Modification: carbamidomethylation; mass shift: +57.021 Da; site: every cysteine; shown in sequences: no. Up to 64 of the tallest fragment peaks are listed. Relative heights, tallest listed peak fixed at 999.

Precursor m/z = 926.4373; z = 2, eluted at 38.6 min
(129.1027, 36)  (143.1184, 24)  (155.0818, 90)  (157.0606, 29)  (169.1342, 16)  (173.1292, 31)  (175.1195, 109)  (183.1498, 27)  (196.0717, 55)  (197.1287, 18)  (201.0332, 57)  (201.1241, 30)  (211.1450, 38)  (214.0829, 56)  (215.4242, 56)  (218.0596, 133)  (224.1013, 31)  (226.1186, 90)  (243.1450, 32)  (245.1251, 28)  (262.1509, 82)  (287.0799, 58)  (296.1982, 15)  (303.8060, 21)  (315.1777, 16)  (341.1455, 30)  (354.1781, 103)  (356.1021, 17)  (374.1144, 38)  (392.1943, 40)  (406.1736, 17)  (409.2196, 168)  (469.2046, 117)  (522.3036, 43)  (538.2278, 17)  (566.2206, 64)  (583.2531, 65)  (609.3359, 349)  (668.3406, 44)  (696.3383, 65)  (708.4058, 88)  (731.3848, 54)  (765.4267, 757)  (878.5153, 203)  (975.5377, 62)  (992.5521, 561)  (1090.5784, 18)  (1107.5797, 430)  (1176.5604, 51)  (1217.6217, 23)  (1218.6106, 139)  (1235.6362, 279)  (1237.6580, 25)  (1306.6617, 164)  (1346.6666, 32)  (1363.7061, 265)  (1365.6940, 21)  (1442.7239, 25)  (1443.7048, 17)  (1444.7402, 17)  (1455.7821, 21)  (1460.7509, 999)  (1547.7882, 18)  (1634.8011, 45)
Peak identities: {"155.0818": "internal PG", "173.1292": "internal SI-CO", "175.1195": "y1", "201.1241": "internal SI", "218.0596": "b2", "226.1186": "internal PGA", "245.1251": "y2-NH3", "262.1509": "y2", "287.0799": "b3-H2O", "354.1781": "internal PGAQ", "374.1144": "b4-H2O", "392.1943": "y3-NH3", "409.2196": "y3", "469.2046": "internal PGAQD", "522.3036": "y4", "609.3359": "y5", "708.4058": "y6", "765.4267": "y7", "878.5153": "y8", "992.5521": "y9", "1107.5797": "y10", "1217.6217": "y11-H2O", "1218.6106": "y11-NH3", "1235.6362": "y11", "1346.6666": "y13-NH3", "1363.7061": "y13", "1460.7509": "y14", "1547.7882": "y15", "1634.8011": "y16"}
Candidate sequences: {"GCSSPGAQDNIGVSIFSR": 0.99}
PTMs: only the fixed ones | Precursor error: +1.0 ppm | Intensity explained: 80% | Backbone bonds with an ion: 15 of 17 | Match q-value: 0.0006 | Neutral mass: 1850.860 Da | Residues whose order the peaks leave open: G1-C2, G6-A7

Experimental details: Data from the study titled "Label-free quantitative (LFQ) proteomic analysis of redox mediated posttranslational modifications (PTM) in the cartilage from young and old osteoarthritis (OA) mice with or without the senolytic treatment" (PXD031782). Species of origin: Mus musculus. Conditions of this sample: strain: C57BL/6; material: knee joint cartilage; health: osteoarthritis (anterior cruciate ligament transection). The proteins underwent trypsin digestion. What were the spectra measured on? Q Exactive HF.